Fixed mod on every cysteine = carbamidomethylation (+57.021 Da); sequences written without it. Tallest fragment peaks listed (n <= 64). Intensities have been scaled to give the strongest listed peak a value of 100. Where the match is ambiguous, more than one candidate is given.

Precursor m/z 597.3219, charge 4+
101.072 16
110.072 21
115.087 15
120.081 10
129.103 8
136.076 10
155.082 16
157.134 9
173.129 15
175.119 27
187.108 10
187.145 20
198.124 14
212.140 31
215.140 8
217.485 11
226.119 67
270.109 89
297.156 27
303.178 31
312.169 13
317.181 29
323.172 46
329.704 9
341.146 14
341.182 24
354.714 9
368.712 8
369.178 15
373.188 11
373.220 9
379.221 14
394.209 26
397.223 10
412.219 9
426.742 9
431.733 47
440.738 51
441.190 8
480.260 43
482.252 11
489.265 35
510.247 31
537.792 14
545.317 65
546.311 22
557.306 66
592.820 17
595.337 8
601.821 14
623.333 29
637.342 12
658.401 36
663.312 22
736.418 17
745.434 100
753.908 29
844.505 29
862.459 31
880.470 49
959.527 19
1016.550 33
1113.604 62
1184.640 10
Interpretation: PQFHLLGSPPQAPGDVSLK[GG]QR
ID confidence: 0.99
PTMs: a diglycine remnant of ubiquitin on K19
Chemical formula: C106H168N32O31
Calculated mass: 2385.2553 Da
Intensity explained: 80%
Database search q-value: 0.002
From protein: Kelch-like protein 42 (KLHL42, Q9P2K6)
Observed mass: 2385.258 Da
Stretches of unproven order: P1-Q2
Labelled peaks: 101.072 Q immonium, 110.072 H immonium, 120.081 F immonium, 155.082 internal PG, 175.119 y1, 187.108 internal VS, 198.124 a2, 226.119 b2, 270.109 internal PGD, 297.156 internal PQA, 303.178 y2, 312.169 b5^2, 323.172 internal PPQ, 329.704 y4^2, 341.146 internal APGD, 368.712 b6^2, 369.178 internal PGDV, 373.188 b3, 373.220 y5^2, 394.209 internal PPQA, 397.223 b7^2, 431.733 b8-H2O^2, 440.738 b8^2, 482.252 a4, 489.265 b9^2, 510.247 b4, 537.792 b10^2, 545.317 y3, 557.306 y9^2, 592.820 y10^2, 595.337 a5, 601.821 b11^2, 623.333 b5, 637.342 b12^2, 658.401 y4, 736.418 b6, 745.434 y5, 753.908 y13^2, 844.505 y6, 862.459 b8-H2O, 880.470 b8, 959.527 y7, 1016.550 y8, 1113.604 y9, 1184.640 y10

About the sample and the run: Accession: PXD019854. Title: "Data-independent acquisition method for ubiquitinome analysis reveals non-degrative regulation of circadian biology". The sample was prepared from Homo sapiens. Conditions of this sample: strain: U2OS; material: cells; treatment: MG132 (proteasome inhibitor); dose: 10 µM; time: 4 h; medium: DMEM with 10% fetal bovine serum; extract: diGly (K-ε-GG) antibody enrichment; fraction: pool P2. The proteins had been digested by trypsin. Precursors were fragmented using HCD; instrument: Q Exactive.